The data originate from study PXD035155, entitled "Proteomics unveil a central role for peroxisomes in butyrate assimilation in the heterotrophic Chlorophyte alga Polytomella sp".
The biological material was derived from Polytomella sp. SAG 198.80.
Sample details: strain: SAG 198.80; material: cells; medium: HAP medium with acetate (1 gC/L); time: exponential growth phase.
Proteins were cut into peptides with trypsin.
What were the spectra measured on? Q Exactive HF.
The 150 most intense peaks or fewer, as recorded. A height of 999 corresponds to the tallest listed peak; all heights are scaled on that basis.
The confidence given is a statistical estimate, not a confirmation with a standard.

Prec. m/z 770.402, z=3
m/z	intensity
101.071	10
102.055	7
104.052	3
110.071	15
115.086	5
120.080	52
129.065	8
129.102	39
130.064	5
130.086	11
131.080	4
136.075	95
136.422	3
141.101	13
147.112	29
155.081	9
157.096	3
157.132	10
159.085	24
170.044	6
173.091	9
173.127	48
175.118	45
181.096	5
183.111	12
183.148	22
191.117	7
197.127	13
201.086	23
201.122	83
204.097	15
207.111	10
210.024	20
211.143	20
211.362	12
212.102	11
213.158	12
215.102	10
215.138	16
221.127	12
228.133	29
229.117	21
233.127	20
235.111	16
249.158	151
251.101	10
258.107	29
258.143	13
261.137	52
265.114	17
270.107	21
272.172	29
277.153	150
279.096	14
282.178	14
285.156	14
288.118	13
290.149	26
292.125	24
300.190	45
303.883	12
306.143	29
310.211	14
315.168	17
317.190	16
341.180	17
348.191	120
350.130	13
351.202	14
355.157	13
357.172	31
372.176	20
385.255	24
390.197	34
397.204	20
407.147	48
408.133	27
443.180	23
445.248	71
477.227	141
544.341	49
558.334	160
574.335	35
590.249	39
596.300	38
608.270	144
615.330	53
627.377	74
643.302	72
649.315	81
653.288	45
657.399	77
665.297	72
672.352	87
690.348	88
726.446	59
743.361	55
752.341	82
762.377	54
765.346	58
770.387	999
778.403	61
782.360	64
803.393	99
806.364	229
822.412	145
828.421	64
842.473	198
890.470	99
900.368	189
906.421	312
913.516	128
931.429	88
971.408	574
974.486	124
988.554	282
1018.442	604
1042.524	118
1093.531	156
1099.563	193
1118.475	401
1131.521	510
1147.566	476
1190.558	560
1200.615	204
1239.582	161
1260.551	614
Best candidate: TVVVQEGDAPITGEAANVIQAAR (90%)
PTMs: none
Monoisotopic mass: 2308.2023 Da
Explained intensity: 12%
Cleavages seen: 11 of 22
Protein match: Peptidase M24 domain-containing protein (PPAR00522_LOCUS16240, A0A7S0V915)
Location: 125-147
Observed mass: 2308.184 Da
Specificity: one end was not made by the enzyme
Fragment annotation: 1200.615 [y12], 842.473 [y8], 1099.563 [y11], 558.334 [y5], 913.516 [y9], 201.122 [b2], 657.399 [y6], 445.248 [y4], 173.127 [a2], 300.190 [b3], 175.118 [y1], 317.190 [y3], 282.178 [b3-H2O], 183.111 [b2-H2O], 101.071 [imm Q], 102.055 [imm E]